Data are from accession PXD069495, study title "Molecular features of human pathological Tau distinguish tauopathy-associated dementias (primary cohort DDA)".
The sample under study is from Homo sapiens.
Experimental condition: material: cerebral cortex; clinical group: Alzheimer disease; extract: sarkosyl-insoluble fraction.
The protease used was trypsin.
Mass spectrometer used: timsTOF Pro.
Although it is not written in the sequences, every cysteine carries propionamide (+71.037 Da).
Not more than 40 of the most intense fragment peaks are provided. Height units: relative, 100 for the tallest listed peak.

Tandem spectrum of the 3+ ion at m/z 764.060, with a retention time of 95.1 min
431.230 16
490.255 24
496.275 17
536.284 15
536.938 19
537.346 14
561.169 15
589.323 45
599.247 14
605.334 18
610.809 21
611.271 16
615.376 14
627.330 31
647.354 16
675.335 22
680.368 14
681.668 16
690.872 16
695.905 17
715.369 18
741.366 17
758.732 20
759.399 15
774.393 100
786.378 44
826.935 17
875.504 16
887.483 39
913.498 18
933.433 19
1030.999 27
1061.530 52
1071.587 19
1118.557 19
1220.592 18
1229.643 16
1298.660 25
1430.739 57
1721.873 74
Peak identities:
431.230 → internal VSFP
490.255 → y4
589.323 → y5
627.330 → b6
715.369 → y13 2+
774.393 → y7
887.483 → y8
1030.999 → y19-NH3 2+
1061.530 → y9
1071.587 → b10
1118.557 → y10
1229.643 → b12
Candidate: VLGEEVSFPLTGCLGQVVEDK (confidence 90%)
Intensity explained: 40%
Bonds covered: 9 of 20
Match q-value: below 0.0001
Organism: Homo sapiens
Measured neutral mass: 2289.158 Da
Order not shown by the fragments: V1-V6, S7-F8, P9-L10, G15-Q16, V18-K21